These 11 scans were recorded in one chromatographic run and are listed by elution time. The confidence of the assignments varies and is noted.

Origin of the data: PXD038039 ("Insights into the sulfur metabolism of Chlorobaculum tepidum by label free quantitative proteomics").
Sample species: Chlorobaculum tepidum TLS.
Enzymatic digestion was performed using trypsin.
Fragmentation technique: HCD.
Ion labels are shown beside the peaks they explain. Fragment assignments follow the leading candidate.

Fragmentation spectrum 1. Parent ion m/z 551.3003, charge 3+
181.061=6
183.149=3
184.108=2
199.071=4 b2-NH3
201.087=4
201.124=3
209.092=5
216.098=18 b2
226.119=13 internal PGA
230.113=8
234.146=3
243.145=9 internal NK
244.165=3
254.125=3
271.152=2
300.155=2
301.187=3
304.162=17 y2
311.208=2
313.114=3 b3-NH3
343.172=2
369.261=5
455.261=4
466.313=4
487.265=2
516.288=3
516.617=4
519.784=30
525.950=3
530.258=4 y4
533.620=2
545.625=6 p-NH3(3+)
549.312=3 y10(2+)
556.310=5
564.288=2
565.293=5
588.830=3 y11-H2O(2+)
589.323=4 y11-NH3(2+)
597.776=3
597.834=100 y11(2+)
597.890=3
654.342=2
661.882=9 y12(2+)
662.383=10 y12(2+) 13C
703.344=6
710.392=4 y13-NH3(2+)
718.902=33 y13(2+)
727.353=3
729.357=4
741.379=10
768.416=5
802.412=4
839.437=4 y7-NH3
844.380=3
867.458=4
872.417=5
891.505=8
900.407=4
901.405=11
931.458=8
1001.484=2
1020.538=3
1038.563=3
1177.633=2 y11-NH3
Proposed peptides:
  SQNKPGAIGLRPEER (90%)
PTMs: none; Calculated monoisotopic mass: 1650.8802 Da; Error: -0.7 ppm; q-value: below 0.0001; Residues whose order the peaks leave open: S1-Q2, G6-R11, P12-E13, E14-R15
Looks chimeric with: TGAMSYGSISK (2+), giving b3 230.113, y2 234.146, y6 654.342, y7 741.379, y8 872.417

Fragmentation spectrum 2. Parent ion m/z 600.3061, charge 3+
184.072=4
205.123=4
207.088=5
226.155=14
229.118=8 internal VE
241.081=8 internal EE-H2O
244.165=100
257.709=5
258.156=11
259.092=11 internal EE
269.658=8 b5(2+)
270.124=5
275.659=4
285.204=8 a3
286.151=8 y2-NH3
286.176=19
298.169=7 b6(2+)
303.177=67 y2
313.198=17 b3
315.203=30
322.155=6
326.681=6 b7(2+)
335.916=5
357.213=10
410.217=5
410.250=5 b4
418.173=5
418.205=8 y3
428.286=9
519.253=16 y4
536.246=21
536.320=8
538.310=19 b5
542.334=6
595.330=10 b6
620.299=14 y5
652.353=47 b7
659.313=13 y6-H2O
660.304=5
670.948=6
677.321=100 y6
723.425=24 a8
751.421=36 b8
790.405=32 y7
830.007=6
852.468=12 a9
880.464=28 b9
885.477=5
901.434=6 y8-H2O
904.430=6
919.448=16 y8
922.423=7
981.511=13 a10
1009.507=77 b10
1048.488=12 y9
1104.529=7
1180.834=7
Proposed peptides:
  RGVPQGGVEEIGTTDQR (99%)
PTMs: none; Calculated monoisotopic mass: 1797.8969 Da; Error: -0.3 ppm; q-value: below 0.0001; Residues whose order the peaks leave open: R1-V3, Q16-R17

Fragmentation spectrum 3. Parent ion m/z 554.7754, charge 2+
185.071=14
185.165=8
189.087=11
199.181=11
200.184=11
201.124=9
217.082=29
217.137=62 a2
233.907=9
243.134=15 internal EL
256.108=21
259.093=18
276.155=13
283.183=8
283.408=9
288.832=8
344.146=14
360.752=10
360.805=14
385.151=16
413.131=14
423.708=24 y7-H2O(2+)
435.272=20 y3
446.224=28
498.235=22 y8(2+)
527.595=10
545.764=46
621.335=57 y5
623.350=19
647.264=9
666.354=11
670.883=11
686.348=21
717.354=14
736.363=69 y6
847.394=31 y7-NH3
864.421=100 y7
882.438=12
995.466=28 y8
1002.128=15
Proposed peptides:
  LMQDGELFR (99%)
PTMs: none; Calculated monoisotopic mass: 1107.5383 Da; Error: -1.8 ppm; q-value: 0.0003; Residues whose order the peaks leave open: G5-E6, L7-R9

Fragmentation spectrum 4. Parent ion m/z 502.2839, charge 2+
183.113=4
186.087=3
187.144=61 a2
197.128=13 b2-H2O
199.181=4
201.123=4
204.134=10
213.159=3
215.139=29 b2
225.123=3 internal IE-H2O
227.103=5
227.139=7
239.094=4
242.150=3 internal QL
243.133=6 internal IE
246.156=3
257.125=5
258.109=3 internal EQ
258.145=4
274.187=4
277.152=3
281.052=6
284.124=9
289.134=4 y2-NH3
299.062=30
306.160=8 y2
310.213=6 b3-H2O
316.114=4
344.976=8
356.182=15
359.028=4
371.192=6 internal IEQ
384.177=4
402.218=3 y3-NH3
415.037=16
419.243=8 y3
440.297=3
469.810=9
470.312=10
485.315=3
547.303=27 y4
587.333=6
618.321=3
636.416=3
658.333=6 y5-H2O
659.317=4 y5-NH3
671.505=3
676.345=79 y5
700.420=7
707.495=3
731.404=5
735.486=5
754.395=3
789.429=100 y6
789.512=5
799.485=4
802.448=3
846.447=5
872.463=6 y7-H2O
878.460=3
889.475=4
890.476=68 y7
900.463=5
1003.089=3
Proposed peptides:
  ITIEQLMR (99%)
PTMs: none; Calculated monoisotopic mass: 1002.5532 Da; Error: +0.0 ppm; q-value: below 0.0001; Residues whose order the peaks leave open: M7-R8

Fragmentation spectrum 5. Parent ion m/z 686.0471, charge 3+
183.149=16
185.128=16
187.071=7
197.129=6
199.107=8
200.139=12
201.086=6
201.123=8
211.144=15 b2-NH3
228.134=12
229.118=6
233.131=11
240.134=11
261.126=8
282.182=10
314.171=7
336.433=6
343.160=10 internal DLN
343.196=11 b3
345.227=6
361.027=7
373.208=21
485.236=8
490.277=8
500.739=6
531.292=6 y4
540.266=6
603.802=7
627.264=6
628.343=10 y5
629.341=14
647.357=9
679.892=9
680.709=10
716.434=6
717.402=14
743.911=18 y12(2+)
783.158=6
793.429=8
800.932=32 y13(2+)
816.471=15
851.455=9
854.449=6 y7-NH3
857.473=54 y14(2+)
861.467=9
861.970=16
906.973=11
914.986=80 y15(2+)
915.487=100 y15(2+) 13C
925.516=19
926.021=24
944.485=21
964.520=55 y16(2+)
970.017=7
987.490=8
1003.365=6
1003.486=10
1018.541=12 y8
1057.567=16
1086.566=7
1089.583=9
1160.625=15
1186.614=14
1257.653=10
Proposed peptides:
  KVDLNLINQFSRPLQDR (99%)
PTMs: none; Calculated monoisotopic mass: 2055.1225 Da; Error: -1.5 ppm; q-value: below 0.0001; Residues whose order the peaks leave open: L6-Q9, F10-R12, L14-R17

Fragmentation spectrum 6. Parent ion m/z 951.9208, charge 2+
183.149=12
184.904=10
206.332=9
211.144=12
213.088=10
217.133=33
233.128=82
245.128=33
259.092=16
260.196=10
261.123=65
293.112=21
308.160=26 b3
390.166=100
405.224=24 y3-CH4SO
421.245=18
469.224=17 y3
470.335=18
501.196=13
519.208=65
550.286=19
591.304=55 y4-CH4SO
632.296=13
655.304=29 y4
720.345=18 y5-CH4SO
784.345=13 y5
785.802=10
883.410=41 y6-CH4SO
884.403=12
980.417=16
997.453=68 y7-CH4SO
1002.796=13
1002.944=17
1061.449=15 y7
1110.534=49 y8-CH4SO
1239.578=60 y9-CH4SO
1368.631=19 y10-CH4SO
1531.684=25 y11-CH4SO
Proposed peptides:
  (-17.03)-QVPYEELNYEWFM(+15.99)R (90%)
PTMs: cyclisation to pyroglutamate on the N-terminus and oxidation on M13; Calculated monoisotopic mass: 1901.8294 Da; Error: -1.3 ppm; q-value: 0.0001; Residues whose order the peaks leave open: Q1-P3, Y4-L7, N8-Y9, F12-R14

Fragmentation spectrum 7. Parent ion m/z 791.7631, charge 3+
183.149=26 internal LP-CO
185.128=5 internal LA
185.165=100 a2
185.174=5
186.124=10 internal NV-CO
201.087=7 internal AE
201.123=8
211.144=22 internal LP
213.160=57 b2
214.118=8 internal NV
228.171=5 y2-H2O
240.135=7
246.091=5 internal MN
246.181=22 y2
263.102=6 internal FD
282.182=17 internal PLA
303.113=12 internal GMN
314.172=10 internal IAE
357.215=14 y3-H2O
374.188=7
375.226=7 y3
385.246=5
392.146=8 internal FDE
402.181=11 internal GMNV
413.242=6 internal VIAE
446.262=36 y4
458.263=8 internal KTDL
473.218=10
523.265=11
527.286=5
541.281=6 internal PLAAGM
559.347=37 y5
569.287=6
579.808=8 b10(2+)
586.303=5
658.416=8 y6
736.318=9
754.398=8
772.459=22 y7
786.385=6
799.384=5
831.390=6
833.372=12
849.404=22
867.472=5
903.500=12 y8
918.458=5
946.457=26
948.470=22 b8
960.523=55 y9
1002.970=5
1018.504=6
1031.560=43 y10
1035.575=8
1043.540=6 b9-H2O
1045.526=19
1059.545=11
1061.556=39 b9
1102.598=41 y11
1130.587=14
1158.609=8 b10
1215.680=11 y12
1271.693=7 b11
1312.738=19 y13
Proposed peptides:
  IVFDEKTDLPLAAGMNVIAEVK (99%)
PTMs: none; Calculated monoisotopic mass: 2372.2661 Da; Error: +0.6 ppm; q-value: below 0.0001; Residues whose order the peaks leave open: I1-V2, F3-D8, V21-K22

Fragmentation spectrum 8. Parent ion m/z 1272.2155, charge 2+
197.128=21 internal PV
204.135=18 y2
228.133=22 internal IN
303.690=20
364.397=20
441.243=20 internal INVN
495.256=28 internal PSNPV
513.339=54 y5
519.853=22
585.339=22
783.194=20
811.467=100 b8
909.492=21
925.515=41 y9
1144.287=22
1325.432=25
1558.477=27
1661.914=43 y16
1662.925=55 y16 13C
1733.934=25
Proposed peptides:
  SLGINVNLAPVVDLNVNPSNPVIGK (60%)

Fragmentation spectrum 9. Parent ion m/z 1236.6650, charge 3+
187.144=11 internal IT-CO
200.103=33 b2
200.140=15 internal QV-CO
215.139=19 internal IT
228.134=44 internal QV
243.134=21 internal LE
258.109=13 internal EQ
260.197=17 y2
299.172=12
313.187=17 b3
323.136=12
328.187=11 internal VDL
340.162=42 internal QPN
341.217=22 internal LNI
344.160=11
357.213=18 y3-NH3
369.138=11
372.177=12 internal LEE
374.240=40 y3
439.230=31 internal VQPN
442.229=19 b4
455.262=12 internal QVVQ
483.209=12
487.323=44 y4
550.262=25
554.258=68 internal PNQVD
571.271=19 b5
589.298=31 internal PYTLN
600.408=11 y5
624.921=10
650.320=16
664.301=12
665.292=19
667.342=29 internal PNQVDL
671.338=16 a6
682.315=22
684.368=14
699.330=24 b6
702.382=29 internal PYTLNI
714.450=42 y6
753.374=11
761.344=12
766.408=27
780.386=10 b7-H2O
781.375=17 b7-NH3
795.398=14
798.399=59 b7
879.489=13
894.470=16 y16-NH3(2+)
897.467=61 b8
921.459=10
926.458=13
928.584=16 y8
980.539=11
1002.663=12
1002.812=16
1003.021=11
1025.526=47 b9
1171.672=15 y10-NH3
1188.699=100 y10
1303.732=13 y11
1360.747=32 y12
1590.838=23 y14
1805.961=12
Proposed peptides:
  AQLEEQVVQPNQVDLVITLTEGDPYTLNIINIK (99%)
PTMs: none; Calculated monoisotopic mass: 3706.9669 Da; Error: +1.7 ppm; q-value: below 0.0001; Residues whose order the peaks leave open: A1-Q2, P10-L19, T20-E21, P24-Y25, T26-L27, I32-K33

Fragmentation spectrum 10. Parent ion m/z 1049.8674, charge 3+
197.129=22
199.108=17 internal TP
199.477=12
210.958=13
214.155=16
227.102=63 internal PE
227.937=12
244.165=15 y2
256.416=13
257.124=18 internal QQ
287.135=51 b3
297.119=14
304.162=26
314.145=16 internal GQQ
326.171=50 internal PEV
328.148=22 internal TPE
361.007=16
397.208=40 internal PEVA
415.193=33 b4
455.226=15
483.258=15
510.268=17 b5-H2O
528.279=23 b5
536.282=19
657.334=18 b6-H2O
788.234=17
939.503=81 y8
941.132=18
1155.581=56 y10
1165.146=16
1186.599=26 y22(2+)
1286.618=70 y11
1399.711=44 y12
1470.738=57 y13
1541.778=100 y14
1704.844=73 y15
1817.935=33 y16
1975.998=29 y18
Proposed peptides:
  TGQQLFTPEVASALYAAIMTDTGSFRFPK (99%)
PTMs: none; Calculated monoisotopic mass: 3146.5747 Da; Error: +1.8 ppm; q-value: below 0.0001; Residues whose order the peaks leave open: T1-Q3, F6-T7, P8-A11, S12-A13, T20-D21, T22-F27, P28-K29

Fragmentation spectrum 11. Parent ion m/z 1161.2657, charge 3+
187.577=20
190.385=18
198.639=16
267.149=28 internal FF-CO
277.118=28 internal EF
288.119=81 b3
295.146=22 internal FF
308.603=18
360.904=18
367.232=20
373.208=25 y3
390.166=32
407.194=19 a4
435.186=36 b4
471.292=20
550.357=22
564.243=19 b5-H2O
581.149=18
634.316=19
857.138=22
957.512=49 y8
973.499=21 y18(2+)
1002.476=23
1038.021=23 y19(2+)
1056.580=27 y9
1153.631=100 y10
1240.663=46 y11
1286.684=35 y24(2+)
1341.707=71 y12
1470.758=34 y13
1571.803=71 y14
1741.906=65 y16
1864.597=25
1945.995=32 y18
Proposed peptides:
  TGEFFQSIGITILEGFGLTETSPVTNVNRPEK (90%)
PTMs: none; Calculated monoisotopic mass: 3480.7777 Da; Error: -0.7 ppm; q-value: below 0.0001; Residues whose order the peaks leave open: T1-E3, F5-I8, G9-L13, G15-F16, G17-L18, T25-R29, P30-K32